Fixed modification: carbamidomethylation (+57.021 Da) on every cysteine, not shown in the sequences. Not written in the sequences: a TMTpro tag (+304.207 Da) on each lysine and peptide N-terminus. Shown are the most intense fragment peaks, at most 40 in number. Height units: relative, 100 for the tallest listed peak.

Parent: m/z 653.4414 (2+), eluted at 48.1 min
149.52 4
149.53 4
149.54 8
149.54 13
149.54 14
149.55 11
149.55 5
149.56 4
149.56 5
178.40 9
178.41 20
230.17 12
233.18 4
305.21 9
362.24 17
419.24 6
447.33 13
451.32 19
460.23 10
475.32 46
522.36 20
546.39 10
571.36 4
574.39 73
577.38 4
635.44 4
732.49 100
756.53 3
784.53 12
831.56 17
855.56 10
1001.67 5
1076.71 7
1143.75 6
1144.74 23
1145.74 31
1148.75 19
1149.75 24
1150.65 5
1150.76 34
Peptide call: GIVPLAK
Confidence in the match: very strong
Modified residues: only the fixed ones
Theoretical neutral mass: 1304.8677 Da
Precursor mass error: +0.4 ppm
Cleavages seen: 6 of 6
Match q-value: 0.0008
Neutral mass: 1304.868 Da
Order not shown by the fragments: none
Labelled peaks: 451.32 y1, 522.36 y2, 635.44 y3, 732.49 y4, 831.56 y5, 362.24 b1, 475.32 b2, 574.39 b3, 784.53 b5, 855.56 b6, 447.33 a2, 546.39 a3, 756.53 a5, 305.21 whole tag

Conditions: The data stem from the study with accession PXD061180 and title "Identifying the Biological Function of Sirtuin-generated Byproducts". Derived from Homo sapiens. The sample: strain: HCT116; material: cell lysate; extract: soluble fraction after 48-58 °C heat gradient; multiplexed treatments: water control, O-acetyl-ADP-ribose, ADP-ribose, nicotinamide, NAD, AMP (1 mM each). The proteins underwent trypsin digestion. Measured on Orbitrap Fusion Lumos (HCD).